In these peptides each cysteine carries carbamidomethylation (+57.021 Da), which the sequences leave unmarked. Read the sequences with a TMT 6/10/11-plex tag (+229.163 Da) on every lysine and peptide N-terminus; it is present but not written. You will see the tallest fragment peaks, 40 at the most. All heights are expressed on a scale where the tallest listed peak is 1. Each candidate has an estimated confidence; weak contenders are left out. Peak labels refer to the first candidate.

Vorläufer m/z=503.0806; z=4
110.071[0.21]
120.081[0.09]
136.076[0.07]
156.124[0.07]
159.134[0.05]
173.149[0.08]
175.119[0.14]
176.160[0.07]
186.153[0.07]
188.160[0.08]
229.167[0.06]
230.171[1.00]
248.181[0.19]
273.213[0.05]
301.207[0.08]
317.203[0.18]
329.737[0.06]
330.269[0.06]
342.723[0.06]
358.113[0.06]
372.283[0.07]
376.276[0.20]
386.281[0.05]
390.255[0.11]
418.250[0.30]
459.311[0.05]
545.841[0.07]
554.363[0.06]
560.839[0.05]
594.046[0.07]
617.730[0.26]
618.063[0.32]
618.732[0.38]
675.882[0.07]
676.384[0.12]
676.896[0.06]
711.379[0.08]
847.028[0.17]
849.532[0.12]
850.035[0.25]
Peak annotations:
376.276  y(1)
554.363  y(6) 2+
301.207  b(1)
329.737  b(2) 2+
386.281  b(3) 2+
545.841  b(6) 2+
273.213  a(1)
230.171  cleaved tag
Proposed peptide: AKLMSTVSKK
Confidence in the match: good
Chemical formula: C79[13C]16H169N17[15N]4O22S
Calculated monoisotopic mass: 2008.2890 Da
Precursor mass error: +2.1 ppm
Share of listed intensity explained: 28%
Source protein: RRP15-like protein (Rrp15, Q9CYX7)
Location: 199-208
Organism: Mus musculus
Neutral mass: 2008.293 Da
Residues the ladder does not order: S5-T6, V7-K9

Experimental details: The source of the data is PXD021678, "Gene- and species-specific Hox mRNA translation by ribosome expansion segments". The sample was prepared from Mus musculus. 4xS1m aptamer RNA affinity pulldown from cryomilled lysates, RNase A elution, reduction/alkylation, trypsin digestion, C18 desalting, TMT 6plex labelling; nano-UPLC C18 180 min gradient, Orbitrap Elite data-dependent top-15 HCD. Sample details: strain: C3H/10T1/2; material: cell lysate; extract: 4xS1m aptamer RNA pulldown, RNase A eluate. Protein digestion was performed with trypsin. The spectra come from LTQ Orbitrap Elite, and fragmentation was by HCD.